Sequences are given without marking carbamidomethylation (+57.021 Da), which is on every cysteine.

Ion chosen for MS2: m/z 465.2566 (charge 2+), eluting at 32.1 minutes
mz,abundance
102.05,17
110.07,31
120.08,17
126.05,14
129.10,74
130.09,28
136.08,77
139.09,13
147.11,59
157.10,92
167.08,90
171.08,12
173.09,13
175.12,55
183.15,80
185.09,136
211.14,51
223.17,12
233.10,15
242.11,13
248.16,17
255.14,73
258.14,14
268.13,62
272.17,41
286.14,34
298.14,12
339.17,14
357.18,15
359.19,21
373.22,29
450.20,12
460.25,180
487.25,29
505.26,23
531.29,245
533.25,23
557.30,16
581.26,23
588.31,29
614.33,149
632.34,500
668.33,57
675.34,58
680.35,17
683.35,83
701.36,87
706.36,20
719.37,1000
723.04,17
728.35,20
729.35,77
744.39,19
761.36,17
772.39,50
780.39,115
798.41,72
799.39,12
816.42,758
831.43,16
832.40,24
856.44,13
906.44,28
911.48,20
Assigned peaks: 175.12 is y1+ +R, 272.17 is y2+ +P, 373.22 is y3+ +T, 460.25 is y4+ +S, 531.29 is y5+ +A, 632.34 is y6+ +T, 719.37 is y7+ +S, 816.42 is y8+ +P, 211.14 is b2+ +IP, 255.14 is y2-NH3+, 614.33 is y6-H2O+, 701.36 is y7-H2O+, 798.41 is y8-H2O+, 799.39 is y8-NH3+, 183.15 is a2+, 157.10 is int(PS-CO), 167.08 is int(PS-H2O), 173.09 is int(TA), 185.09 is int(PS), 268.13 is int(PST-H2O), 286.14 is int(PST), 357.18 is int(PSTA)
Interpretation: IPSTASTPR
Confidence: high, 99%
Theoretical neutral mass: 928.4978 Da
Mass error: +0.9 ppm
Matched intensity: 75%
Protein: Uncharacterized protein (g.1235, A0A1B6H1B5)
Residues: 60-68
Residues whose order the peaks leave open: none

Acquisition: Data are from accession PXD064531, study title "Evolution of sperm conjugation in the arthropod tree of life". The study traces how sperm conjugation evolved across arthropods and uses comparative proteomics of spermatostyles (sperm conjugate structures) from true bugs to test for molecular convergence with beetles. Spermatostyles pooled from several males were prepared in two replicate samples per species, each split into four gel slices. Experimental condition: organism: Cuerna striata; material: spermatostyles (pooled from several males); extract: SDS-PAGE gel slice, in-gel tryptic digest; fraction: gel slice 3. Peptides were produced with trypsin as the protease. Instrument: Orbitrap Fusion Lumos.